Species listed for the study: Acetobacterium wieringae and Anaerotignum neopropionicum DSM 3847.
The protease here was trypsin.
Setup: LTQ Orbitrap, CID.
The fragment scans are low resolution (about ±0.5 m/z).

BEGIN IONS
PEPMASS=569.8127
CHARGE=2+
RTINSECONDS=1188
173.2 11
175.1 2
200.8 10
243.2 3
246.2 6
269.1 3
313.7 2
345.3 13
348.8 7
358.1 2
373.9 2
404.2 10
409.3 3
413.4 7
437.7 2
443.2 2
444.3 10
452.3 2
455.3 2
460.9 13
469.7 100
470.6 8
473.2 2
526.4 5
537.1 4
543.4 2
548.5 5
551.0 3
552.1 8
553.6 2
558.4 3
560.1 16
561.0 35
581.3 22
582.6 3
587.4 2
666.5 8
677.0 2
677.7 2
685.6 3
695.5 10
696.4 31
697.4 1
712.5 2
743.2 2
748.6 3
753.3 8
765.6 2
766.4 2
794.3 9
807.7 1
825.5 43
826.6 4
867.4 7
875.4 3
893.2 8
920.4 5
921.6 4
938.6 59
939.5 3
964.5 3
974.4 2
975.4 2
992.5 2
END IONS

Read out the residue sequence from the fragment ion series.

The precursor, m/z 569.8127 with charge state 2+, has neutral mass 1137.611 Da.

y-ion series, C-terminus onward, starting at 19.018 (water plus a proton):
y1 175.1: +156.1 = R
y2 246.2: +71.1 = A
y3 345.3: +99.1 = V
y4 444.3: +99.0 = V
y5 581.3: +137.0 = H
y6 696.4: +115.1 = D
y7 825.5: +129.1 = E
y8 938.6: +113.1 = L/I
Difference between MH+ and the last y ion: 200.0 = a gap (could be A + E, or L/I + S, or T + V, in either order)

b series, read from the N-terminus, starting from a proton (1.007):
b? 443.2: +442.2 = a stretch that the mass alone does not identify
b? 558.4: +115.2 = D
b? 695.5: +137.1 = H
b? 794.3: +98.8 = V
b? 964.5: +170.2 = a gap (could be A + V, or G + L/I, in either order)
Beyond the last b ion, up to the whole peptide (MH+, less water): 156.1 = R

These steps get as far as <gap 200.0>LEDHVVAR, leaving the gaps open. Each L may be isoleucine.

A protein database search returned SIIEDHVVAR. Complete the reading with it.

Gap 200.0 -> SI (200.116)
Calculated mass 1137.614 Da; observed 1137.611 Da.

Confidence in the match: very high
Assigned peaks: {"a2": 173.2, "y1": 175.1, "y2": 246.2, "y3": 345.3, "y7-H2O 2+": 404.2, "y7 2+": 413.4, "b4": 443.2, "y4": 444.3, "y8-H2O 2+": 460.9, "y8 2+": 469.7, "y9 2+": 526.4, "b5": 558.4, "precursor-H2O 2+": 561.0, "y5": 581.3, "b6": 695.5, "y6": 696.4, "y6 iso1": 697.4, "b7": 794.3, "y7": 825.5, "y7 iso1": 826.6, "b8-H2O": 875.4, "y8-H2O": 920.4, "y8": 938.6, "y8 iso1": 939.5, "b9": 964.5}